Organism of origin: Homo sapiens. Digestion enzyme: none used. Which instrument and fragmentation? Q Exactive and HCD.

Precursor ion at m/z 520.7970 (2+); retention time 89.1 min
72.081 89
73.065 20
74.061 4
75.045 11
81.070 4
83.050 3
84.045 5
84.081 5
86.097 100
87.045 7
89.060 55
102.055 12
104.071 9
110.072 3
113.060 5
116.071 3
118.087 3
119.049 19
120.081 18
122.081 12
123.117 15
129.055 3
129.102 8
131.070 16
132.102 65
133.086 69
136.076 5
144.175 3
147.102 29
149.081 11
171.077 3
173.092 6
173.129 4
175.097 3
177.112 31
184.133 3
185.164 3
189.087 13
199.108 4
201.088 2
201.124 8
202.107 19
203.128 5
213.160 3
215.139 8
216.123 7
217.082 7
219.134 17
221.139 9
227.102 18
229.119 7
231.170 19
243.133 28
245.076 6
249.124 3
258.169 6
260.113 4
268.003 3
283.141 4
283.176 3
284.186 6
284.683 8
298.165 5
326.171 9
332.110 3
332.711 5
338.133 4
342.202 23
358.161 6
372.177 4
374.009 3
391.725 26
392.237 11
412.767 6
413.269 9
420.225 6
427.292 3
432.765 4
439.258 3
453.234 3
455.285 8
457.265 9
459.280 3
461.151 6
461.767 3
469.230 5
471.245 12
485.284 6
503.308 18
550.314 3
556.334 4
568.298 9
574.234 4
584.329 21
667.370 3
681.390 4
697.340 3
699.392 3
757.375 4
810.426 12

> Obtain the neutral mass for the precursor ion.
Neutral mass: 1039.579 Da; formula: (m/z − 1.00728) × 2.

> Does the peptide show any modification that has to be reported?
No, none to report.

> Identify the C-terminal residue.
That is leucine or isoleucine (L/I).

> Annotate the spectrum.
- y(1), 132.102
- y(2), 231.170
- y(4), 457.265
- y(6), 699.392
- b(2), 243.133
- b(3), 342.202
- b(4), 455.285
- b(5), 584.329
- b(7), 810.426
- y(2)-H2O, 213.160
- y(4)-H2O, 439.258
- y(5)-H2O, 568.298
- a(2), 215.139
- a(4), 427.292
- a(5), 556.334
- PEV internal, 326.171
- IEPE internal, 469.230
- EVIE internal, 471.245
- imm. V, 72.081
- imm. E-H2O, 84.045
- imm. L/I, 86.097
- imm. E, 102.055

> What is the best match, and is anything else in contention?
LEVIEPEVL
Confidence: secure

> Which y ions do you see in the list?
y1, y2, y4 and y6.